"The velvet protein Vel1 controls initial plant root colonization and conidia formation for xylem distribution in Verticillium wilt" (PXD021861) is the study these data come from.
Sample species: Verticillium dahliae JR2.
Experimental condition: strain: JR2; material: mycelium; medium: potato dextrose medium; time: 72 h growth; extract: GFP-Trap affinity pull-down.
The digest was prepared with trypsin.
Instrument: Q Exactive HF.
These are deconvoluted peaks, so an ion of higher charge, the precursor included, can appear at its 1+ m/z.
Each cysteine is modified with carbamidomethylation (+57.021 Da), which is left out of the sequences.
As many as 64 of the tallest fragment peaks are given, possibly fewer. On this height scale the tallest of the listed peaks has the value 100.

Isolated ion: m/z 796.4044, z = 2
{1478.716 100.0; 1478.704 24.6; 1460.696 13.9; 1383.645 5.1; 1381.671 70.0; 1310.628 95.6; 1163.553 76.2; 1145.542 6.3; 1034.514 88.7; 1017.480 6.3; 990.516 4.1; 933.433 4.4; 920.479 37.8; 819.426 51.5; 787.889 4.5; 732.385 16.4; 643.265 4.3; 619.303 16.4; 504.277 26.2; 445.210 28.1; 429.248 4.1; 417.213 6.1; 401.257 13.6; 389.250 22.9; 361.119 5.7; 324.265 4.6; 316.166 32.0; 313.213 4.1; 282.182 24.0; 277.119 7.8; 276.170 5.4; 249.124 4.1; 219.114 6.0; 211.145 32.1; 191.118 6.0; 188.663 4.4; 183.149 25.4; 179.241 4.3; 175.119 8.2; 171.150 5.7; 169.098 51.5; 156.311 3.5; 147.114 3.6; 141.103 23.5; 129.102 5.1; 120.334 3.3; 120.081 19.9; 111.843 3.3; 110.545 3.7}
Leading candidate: IPAFENTSLDDITR, probability 0.99
PTMs: none | Formula: C69H110N18O25 | Monoisotopic mass: 1590.7890 Da | Intensity explained: 90% | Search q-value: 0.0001 | Protein: Aldehyde dehydrogenase (BJF96_g1493, A0A2J8DN87) | Protein positions: 9-22 | Protein's organism: Verticillium dahliae | Order not fixed by the main ion series: none
Labelled peaks: 1478.72 -> y13, 1310.63 -> y11, 1034.51 -> y9, 1163.55 -> y10, 1381.67 -> y12, 169.10 -> internal-PA, 819.43 -> y7, 920.48 -> y8, 211.15 -> b2, 316.17 -> internal-PAF, 445.21 -> internal-PAFE, 504.28 -> y4, 183.15 -> a2, 282.18 -> b3, 141.10 -> internal-PA-CO, 389.25 -> y3, 120.08 -> imm F, 732.39 -> y6, 619.30 -> y5, 1460.70 -> y13-H2O, 401.26 -> a4, 175.12 -> y1, 277.12 -> internal-FE, 1145.54 -> y10-H2O, 1017.48 -> y9-NH3, 219.11 -> internal-AF, 191.12 -> internal-AF-CO, 276.17 -> y2, 787.89 -> prec-NH3++, 249.12 -> internal-FE-CO, 429.25 -> b4